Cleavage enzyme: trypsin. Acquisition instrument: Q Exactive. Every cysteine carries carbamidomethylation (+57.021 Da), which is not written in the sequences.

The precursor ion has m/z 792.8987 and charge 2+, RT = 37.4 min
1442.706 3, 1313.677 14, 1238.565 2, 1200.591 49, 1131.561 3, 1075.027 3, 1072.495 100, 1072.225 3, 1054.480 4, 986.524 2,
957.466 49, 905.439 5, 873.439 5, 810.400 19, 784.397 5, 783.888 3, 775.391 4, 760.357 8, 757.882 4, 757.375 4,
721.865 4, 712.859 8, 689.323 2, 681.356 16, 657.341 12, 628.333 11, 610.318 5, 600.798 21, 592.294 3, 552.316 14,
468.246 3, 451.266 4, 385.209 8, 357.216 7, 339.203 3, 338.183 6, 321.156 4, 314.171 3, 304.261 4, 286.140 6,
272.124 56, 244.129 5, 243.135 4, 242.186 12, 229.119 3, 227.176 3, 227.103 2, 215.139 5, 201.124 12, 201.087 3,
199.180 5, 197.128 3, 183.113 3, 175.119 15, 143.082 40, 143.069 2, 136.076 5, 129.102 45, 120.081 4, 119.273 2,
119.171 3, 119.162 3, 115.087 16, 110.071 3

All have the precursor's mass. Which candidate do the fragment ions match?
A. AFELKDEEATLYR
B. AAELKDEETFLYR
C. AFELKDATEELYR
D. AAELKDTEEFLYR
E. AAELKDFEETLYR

AAELKDFEETLYR, labeled E.

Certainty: confident
What each peak is: y(8) = 1072.495; b(3) = 272.124; y(7) = 957.466; y(9) = 1200.591; b(2) = 143.082; y(9)^2+ = 600.798; y(6) = 810.400; y(5) = 681.356; a(2) = 115.087; y(1) = 175.119; y(10) = 1313.677; y(4) = 552.316; int LK = 242.186; y(10)^2+ = 657.341; b(6) = 628.333; y(11)-H2O^2+ = 712.859; b(4) = 385.209; a(4) = 357.216; y(2) = 338.183; precursor-H2O^2+ iso1 = 784.397; int TL = 215.139; a(3) = 244.129; Y immonium = 136.076; b(6)-H2O = 610.318; y(12)^2+ iso1 = 757.882; y(2)-NH3 = 321.156; y(11)^2+ = 721.865; F immonium = 120.081; y(12)^2+ = 757.375; int EL = 243.135; y(3) = 451.266; y(8)-H2O = 1054.480; b(7) = 775.391; int AE = 201.087; precursor-H2O^2+ = 783.888; y(11) = 1442.706; int AEL = 314.171; int TL-H2O = 197.128